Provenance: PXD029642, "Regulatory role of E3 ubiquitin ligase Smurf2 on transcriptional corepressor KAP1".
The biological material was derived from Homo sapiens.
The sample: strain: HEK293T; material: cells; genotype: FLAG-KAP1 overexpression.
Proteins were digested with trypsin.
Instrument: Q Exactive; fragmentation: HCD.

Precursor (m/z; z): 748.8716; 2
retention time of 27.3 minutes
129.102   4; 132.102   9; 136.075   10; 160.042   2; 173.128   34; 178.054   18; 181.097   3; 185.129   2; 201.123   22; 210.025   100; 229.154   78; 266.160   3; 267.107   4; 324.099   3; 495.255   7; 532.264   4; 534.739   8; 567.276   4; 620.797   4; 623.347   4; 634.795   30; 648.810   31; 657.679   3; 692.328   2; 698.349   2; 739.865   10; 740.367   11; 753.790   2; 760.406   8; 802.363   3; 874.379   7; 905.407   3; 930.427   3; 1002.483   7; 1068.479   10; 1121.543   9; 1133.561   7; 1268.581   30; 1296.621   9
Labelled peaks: 132.10 [y1 +L] | 229.15 [y2 +P] | 495.26 [y4 +HE] | 623.35 [y5 +K] | 760.41 [y6 +H] | 1133.56 [y9 +C[Carbamidomethyl]NV] | 567.28 [y9²⁺] | 1296.62 [y10 +Y] | 648.81 [y10²⁺] | 698.35 [y11²⁺ +V] | 201.12 [b2 +TV] | 874.38 [b7] | 1002.48 [b8 +K] | 1268.58 [b10 +HE] | 634.80 [b10²⁺] | 1121.54 [b9-H2O] | 173.13 [a2] | 739.87 [p-H2O²⁺] | 266.16 [internal HK] | 267.11 [internal HE] | 324.10 [internal YC[Carbamidomethyl]] | 532.26 [internal HKHE] | 136.08 [imm(Y)] | 740.37 [p-H2O²⁺ 13C]
Interpretation: TVYC[Carbamidomethyl]NVHKHEPL
How sure: firm
Also possible: nothing close
Elemental formula: C66H101N19O19S; Precursor error: +3.0 ppm; Explained intensity: 67%; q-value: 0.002; From protein: Transcription intermediary factor 1-beta (TRIM28, Q13263); Termini: one end was not made by the enzyme; Residues whose order the peaks leave open: C4-V6, H9-E10